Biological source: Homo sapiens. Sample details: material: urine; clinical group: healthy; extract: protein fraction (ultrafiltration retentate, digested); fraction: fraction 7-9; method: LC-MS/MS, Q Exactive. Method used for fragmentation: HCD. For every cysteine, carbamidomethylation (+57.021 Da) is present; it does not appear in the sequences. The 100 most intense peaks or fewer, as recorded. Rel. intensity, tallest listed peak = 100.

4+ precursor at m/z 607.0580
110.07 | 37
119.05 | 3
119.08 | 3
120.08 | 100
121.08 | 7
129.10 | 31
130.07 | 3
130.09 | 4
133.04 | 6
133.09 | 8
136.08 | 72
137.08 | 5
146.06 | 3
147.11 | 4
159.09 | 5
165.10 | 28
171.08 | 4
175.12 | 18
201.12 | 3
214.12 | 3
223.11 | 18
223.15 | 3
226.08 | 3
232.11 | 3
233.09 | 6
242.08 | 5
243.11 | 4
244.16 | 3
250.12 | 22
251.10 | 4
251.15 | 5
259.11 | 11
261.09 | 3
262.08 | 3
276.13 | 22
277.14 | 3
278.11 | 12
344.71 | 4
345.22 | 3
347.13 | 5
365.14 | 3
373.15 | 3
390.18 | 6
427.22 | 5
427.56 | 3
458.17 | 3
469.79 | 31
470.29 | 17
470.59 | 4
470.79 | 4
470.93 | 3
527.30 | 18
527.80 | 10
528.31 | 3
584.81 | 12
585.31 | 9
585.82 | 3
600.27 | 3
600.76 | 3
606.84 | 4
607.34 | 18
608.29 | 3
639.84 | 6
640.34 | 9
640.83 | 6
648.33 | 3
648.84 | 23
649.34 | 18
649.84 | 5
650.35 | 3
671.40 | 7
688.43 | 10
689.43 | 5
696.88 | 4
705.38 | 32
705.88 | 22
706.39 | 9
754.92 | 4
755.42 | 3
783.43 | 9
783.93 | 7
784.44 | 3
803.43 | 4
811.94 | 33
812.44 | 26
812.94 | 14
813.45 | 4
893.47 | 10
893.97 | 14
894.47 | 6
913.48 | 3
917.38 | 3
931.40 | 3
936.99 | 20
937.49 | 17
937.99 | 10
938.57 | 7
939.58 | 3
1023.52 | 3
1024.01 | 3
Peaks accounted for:
110.07 immonium H
120.08 immonium F
121.08 immonium F M+1
136.08 immonium Y
137.08 immonium Y M+1
175.12 y1+
214.12 internal-GGV
223.11 internal-YS-CO
223.15 internal-HI-CO
233.09 internal-YS-H2O
243.11 internal-QN
250.12 internal-NY-CO
251.10 internal-YS
251.15 internal-HI
259.11 b2-NH3+
276.13 b2+
277.14 b2+ M+1
278.11 internal-NY
344.71 y5++
345.22 y5++ M+1
347.13 internal-NYS-H2O
365.14 internal-NYS
373.15 b3-NH3+
390.18 b3+
469.79 y7++
470.29 y7++ M+1
470.59 y11+++
470.79 y7++ M+2
470.93 y11+++ M+1
527.30 y8++
527.80 y8++ M+1
528.31 y8++ M+2
584.81 y9++
585.31 y9++ M+1
585.82 y9++ M+2
639.84 y10-H2O++
648.84 y10++
649.34 y10++ M+1
649.84 y10++ M+2
650.35 y10++ M+3
671.40 y5-NH3+
688.43 y5+
689.43 y5+ M+1
696.88 y11-NH3++
705.38 y11++
705.88 y11++ M+1
706.39 y11++ M+2
754.92 y12++
755.42 y12++ M+1
783.43 y13++
783.93 y13++ M+1
811.94 y14++
812.44 y14++ M+1
812.94 y14++ M+2
813.45 y14++ M+3
893.47 y15++
893.97 y15++ M+1
894.47 y15++ M+2
917.38 b8+
936.99 y16++
937.49 y16++ M+1
937.99 y16++ M+2
938.57 y7+
939.58 y7+ M+1
Suggested sequence: FQNYSYGGVIQDDHIPFLRR 0.99
Elemental formula: C111H161N31O31 | Calculated monoisotopic mass: 2424.1975 Da | Matched intensity: 80% | Bonds covered: 14 of 19 | From protein: Glutaminyl-peptide cyclotransferase (QPCT, Q16769) | Residues: 294-313 | Protein's organism: Homo sapiens | Stretches of unproven order: F1-Q2, H14-I15, P16-R19